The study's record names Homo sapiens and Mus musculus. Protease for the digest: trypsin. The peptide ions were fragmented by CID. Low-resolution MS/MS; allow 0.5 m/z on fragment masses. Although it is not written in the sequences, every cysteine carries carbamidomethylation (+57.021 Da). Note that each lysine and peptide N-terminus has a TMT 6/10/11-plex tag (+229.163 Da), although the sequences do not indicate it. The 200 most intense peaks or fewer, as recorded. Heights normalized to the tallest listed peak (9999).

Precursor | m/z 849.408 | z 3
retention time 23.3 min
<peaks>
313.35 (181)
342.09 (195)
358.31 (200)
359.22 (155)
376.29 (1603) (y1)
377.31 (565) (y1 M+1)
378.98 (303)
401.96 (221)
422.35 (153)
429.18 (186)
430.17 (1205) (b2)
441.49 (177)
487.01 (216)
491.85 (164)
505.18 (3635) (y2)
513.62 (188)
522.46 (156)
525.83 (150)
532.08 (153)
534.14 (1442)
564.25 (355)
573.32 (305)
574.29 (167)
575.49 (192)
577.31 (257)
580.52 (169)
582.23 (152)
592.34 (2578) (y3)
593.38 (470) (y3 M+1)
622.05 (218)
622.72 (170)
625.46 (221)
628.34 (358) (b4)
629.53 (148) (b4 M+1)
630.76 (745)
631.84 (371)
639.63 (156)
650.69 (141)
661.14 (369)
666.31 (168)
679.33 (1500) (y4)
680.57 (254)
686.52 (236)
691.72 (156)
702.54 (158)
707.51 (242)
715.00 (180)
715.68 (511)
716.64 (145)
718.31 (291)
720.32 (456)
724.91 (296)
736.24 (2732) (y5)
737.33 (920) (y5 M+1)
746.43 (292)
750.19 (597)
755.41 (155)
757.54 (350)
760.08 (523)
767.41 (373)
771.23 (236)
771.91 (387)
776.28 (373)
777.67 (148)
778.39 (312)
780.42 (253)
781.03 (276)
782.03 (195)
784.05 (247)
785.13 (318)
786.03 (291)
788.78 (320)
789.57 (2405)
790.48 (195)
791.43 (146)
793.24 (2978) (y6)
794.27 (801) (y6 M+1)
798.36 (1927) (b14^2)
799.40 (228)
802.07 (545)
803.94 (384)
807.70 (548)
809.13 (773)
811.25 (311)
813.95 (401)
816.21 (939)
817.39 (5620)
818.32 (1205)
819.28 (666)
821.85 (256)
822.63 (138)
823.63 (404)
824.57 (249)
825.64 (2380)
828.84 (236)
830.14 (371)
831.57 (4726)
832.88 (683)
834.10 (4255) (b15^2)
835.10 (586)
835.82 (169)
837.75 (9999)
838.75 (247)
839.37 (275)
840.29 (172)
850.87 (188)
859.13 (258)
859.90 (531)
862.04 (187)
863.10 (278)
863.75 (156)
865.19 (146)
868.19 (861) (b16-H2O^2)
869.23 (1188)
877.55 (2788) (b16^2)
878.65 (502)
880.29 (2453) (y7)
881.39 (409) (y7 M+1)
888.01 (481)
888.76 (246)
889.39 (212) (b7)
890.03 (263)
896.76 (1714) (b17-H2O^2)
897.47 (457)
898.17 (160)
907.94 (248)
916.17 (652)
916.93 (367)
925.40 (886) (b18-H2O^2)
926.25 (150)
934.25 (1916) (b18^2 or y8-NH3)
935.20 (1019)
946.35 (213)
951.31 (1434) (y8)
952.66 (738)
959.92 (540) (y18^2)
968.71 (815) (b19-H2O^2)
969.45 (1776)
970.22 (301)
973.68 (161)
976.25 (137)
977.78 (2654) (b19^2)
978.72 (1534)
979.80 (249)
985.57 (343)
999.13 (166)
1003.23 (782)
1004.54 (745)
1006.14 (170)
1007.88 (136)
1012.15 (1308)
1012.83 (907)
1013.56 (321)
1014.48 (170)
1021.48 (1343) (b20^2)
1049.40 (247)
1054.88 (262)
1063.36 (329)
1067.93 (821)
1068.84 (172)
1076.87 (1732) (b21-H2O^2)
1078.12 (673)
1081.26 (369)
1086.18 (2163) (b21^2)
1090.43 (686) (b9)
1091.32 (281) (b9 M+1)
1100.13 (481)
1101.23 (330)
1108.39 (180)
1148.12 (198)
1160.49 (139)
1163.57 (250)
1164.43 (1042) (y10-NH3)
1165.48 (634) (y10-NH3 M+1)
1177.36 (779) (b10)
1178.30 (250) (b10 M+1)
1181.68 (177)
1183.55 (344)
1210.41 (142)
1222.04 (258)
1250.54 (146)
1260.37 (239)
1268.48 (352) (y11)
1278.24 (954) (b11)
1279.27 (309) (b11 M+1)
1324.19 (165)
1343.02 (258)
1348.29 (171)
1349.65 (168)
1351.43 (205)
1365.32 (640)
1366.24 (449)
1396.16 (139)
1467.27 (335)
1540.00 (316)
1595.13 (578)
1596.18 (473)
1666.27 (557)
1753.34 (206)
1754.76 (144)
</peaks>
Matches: {"EAPTSSSSNSTSTEASGGSSEK": "confident, 99%"}
Elemental formula: C95[13C]8H170N26[15N]2O46; Monoisotopic mass: 2545.2033 Da; Explained intensity: 40%; Bonds covered: 14 of 21; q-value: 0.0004; Protein match: Zinc finger and BTB domain-containing protein 11 (Zbtb11, G5E8B9); Position in protein: 620-641; Species: Mus musculus; Precursor neutral mass: 2545.202 Da; Order not fixed by the main ion series: E1-A2, P3-T4, S8-N9, S12-E14